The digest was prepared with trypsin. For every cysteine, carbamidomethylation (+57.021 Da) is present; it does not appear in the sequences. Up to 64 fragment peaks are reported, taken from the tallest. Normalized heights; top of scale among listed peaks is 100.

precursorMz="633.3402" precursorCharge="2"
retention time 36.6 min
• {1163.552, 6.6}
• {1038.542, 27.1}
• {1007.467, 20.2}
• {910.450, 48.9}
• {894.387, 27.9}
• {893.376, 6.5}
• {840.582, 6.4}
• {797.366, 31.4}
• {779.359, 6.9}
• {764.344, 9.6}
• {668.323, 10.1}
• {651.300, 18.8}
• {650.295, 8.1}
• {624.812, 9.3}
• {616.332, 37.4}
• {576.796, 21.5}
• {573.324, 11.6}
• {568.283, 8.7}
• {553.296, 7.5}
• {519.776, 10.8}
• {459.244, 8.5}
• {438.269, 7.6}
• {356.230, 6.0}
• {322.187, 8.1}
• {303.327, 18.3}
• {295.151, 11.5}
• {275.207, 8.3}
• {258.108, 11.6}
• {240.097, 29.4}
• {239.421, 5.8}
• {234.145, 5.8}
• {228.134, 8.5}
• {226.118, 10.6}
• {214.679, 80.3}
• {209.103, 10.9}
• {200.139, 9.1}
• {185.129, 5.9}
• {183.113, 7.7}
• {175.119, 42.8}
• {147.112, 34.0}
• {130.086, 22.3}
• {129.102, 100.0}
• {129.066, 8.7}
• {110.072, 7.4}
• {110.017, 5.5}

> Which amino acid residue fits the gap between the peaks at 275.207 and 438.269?
Between the peaks lies a gap of 163.062, matching tyrosine (Y), for which the residue mass is 163.063.

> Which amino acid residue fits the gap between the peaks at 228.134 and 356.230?
Here the gap is 128.096, a match for lysine (K) with its residue mass of 128.095.

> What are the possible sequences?
1. INKLEDDYKK: 99%

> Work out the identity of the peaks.
  129.102 y1-H2O
  910.450 y7
  147.112 y1
  797.366 y6
  1038.542 y8
  130.086 y1-NH3
  576.796 y9++
  651.300 y5-NH3
  519.776 y8++
  668.323 y5
  200.139 a2
  568.283 y9-NH3++
  228.134 b2
  275.207 y2
  438.269 y3
  553.296 y4
  779.359 y6-H2O
  356.230 b3

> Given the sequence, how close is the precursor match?
The error is -0.4 ppm relative to the theoretical m/z of 633.3404.

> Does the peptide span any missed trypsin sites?
The missed-cleavage count is 2, with no cut after K3 and K9.

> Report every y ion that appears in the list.
y1, y2, y3, y4, y5, y6, y7, y8 and y9.

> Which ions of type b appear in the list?
b2 and b3.